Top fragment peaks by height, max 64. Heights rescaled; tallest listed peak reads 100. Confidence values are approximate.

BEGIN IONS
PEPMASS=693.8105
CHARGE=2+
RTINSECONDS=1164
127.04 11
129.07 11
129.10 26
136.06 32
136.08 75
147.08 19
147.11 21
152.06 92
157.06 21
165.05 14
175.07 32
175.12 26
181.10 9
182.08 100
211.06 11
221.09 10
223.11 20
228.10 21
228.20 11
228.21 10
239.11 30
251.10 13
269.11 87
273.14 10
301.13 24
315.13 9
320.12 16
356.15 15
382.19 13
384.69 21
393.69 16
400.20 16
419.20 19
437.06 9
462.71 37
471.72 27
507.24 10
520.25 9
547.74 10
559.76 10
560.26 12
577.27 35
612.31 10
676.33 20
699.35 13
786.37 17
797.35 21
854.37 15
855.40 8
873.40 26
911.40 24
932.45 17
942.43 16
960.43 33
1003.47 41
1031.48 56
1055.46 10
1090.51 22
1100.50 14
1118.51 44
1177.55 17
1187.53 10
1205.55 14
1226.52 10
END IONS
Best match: RPPSSSSSSSASSY
Confidence: confident, 99%
PTMs: none | Matched intensity: 55% | Bond coverage: 8 of 13 | From protein: Serine/threonine-protein kinase D2 (PRKD2, Q9BZL6) | Precursor neutral mass: 1385.606 Da | Peptide ends: one end was not made by the enzyme
Marked peaks: 182.08 -> y1; 269.11 -> y2; 356.15 -> y3; 612.31 -> b6; 699.35 -> b7; 786.37 -> b8; 393.69 -> b8(2+); 873.40 -> b9; 960.43 -> b10; 1031.48 -> b11; 1118.51 -> b12; 559.76 -> b12(2+); 1205.55 -> b13; 251.10 -> y2-H2O; 384.69 -> b8-H2O(2+); 855.40 -> b9-H2O; 942.43 -> b10-H2O; 471.72 -> b10-H2O(2+); 507.24 -> b11-H2O(2+); 1100.50 -> b12-H2O; 1187.53 -> b13-H2O; 932.45 -> a10; 1003.47 -> a11; 1090.51 -> a12; 1177.55 -> a13; 147.08 -> internal-SS-CO; 157.06 -> internal-SS-H2O; 175.07 -> internal-SS; 136.08 -> immonium Y; 560.26 -> b12(2+) iso1

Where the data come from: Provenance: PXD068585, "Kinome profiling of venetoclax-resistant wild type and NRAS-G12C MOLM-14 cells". The sample originates from Homo sapiens. The study asks how acute myeloid leukemia cells become resistant to venetoclax and gilteritinib, with RAS pathway stimulation as the suspected cause. Kinome profiling by multiplexed kinase inhibitor bead enrichment compared MOLM-14 cells with wild type or G12C-mutant NRAS, either treatment-naive or venetoclax resistant. The protease used was trypsin. Setup: Q Exactive HF, HCD.